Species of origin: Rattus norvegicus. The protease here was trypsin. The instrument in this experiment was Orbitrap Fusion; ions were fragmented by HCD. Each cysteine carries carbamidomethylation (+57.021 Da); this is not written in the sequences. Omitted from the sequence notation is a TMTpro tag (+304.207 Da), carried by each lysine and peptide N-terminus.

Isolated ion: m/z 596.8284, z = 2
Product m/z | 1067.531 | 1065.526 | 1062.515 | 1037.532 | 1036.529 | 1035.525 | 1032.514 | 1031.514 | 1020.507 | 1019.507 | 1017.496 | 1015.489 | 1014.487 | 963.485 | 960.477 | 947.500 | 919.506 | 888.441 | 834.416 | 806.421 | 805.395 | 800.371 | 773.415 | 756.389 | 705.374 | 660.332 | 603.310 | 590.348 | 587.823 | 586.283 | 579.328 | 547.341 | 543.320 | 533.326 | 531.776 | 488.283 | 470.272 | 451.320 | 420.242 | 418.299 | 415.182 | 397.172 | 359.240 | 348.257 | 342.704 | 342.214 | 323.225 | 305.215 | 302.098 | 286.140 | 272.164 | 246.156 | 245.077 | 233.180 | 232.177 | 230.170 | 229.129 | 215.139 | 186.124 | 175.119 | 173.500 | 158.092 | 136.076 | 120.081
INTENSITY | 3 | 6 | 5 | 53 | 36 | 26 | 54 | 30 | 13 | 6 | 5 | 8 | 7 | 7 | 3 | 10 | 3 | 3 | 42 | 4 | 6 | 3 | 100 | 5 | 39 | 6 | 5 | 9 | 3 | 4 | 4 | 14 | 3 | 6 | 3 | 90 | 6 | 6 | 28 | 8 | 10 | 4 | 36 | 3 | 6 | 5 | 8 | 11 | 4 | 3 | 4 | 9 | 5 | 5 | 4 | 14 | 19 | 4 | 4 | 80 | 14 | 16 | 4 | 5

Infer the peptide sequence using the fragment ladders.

Precursor: m/z 596.8284; charge: 2+; neutral mass: 1191.642 Da.

Stepping through the y ions from the C-terminus, beginning from water plus a proton (19.018):
y1 175.119: +156.101 = R
y2 246.156: +71.037 = A
y3 359.240: +113.084 = L/I
y4 488.283: +129.043 = E
y5 603.310: +115.027 = D
y6 660.332: +57.022 = G
y7 773.415: +113.083 = L/I
Subtract the last y ion from the whole peptide (MH+): 419.23 = D with the terminal +304.21

b ions read from the N-terminal end; the starting point is a proton (1.007):
b1 420.242: +419.235 = D with the terminal +304.21
b2 533.326: +113.084 = L/I
b3 590.348: +57.022 = G
b4 705.374: +115.026 = D
b5 834.416: +129.042 = E
b6 947.500: +113.084 = L/I
Going from the last b ion to the whole peptide (MH+ minus water): 227.14 = a mass that would fit A + R, or L/I + N, or Q + V

Record: peptide DLGDELAR, matched; mass 1191.642 Da, calculated. The masses do not tell L from I, so that choice is not read from the ladders.

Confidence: firm
Assignments: y1-NH3 (158.092), y1 (175.119), y2-NH3 (229.129), int. DE (245.077), y2 (246.156), int. LGD (286.140), int. GDE (302.098), tag ion (305.215), y3-NH3 (342.214), y3 (359.240), int. LGDE (415.182), b1 (420.242), y4-H2O (470.272), y4 (488.283), b2 (533.326), y5-NH3 (586.283), p-H2O++ (587.823), b3 (590.348), y5 (603.310), y6 (660.332), b4 (705.374), y7-NH3 (756.389), y7 (773.415), a5 (806.421), b5 (834.416), a6 (919.506), b6 (947.500)